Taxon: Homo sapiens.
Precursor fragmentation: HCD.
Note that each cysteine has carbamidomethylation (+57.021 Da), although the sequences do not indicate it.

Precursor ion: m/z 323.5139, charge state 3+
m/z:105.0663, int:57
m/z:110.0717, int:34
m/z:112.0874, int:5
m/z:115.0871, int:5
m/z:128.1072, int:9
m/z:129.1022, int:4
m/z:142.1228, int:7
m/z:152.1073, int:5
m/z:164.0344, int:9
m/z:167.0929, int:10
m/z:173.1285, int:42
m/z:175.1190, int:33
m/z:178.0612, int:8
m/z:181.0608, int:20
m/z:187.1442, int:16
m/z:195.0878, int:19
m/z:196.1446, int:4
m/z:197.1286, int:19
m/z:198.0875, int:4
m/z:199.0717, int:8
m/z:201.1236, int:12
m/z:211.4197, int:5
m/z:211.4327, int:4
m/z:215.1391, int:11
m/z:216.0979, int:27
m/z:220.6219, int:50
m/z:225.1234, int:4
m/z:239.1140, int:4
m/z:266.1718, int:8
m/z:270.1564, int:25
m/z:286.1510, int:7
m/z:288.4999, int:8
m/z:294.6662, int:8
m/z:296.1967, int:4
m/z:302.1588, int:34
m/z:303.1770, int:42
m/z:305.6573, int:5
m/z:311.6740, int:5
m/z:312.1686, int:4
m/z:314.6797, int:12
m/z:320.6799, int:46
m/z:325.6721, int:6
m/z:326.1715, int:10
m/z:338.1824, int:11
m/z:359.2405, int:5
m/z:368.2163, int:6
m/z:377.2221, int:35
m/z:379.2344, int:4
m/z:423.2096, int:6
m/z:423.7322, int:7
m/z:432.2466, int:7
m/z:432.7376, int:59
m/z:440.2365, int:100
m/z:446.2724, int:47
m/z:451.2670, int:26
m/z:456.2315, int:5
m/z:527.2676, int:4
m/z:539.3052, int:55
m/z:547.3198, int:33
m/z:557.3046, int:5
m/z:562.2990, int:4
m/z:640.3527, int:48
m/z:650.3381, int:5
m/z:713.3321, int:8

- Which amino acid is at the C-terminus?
  It is arginine (R).

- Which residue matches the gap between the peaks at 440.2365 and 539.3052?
  Delta = 99.0687; match: valine (V) (residue mass 99.0684).

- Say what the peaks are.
  175.1190 y1, 303.1770 y2, 440.2365 y3, 220.6219 y3^2, 539.3052 y4, 270.1564 y4^2, 640.3527 y5, 320.6799 y5^2, 377.2221 y6^2, 216.0979 b2, 286.1510 y2-NH3, 423.2096 y3-NH3, 311.6740 y5-H2O^2, 312.1686 y5-NH3^2, 368.2163 y6-H2O^2, 432.2466 y7-H2O^2, 432.7376 y7-NH3^2, 198.0875 b2-H2O, 199.0717 b2-NH3, 173.1285 internal TV-CO, 187.1442 internal LT-CO, 197.1286 internal LT-H2O, 201.1236 internal TV, 215.1391 internal LT, 338.1824 internal TVH, 451.2670 internal LTVH, 110.0717 Imm-H, 112.0874 Imm-R-NH3

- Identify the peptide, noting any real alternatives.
  SQLTVHQR, 99%

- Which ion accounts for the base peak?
  The m/z 440.2365 peak is y3, meaning the last 3 residues (HQR), charge 1+.

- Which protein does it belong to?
  Zinc finger protein 565 (ZNF565, Q8N9K5), residues 360 to 367 (not unique: other genes encoding it, 3).

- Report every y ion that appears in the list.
  y1, y2, y3, y4, y5 and y6.